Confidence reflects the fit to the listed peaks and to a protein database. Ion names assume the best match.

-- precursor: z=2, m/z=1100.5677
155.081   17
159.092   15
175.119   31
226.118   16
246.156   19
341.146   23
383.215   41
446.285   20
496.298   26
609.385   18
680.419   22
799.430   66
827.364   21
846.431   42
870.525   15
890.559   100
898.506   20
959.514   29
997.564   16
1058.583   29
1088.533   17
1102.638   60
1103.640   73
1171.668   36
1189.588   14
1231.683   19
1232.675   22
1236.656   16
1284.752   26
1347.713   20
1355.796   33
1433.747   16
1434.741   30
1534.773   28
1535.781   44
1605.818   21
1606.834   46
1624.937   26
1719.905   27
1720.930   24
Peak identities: 175.119 is y1 +R | 846.431 is y8 | 959.514 is y9 +I | 1058.583 is y10 +V | 1171.668 is y11 +L | 1284.752 is y12 +I | 1355.796 is y13 +A | 1624.937 is y16 +PTA
Proposed sequence: MQSDNPTAAILVIGDEILSGR
Conf.: 0.90
Mods: none; Formula: C93H158N26O33S; Precursor mass error: +0.1 ppm; Share of listed intensity explained: 21%; Backbone bonds with an ion: 8 of 20; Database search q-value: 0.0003; From protein: Molybdopterin binding domain (Pden_1980, A1B3H8); Protein positions: 1-21; Organism: Paracoccus denitrificans; Observed mass: 2199.121 Da; Residues whose order the peaks leave open: M1-N5, P6-A8, G14-G20

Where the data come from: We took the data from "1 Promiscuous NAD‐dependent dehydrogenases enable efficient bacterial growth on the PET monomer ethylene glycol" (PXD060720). Organism of origin: Paracoccus denitrificans SD1. The sample: material: cells. The sample was digested using trypsin. Tandem mass spectra were obtained on Orbitrap Exploris 480 by means of HCD fragmentation.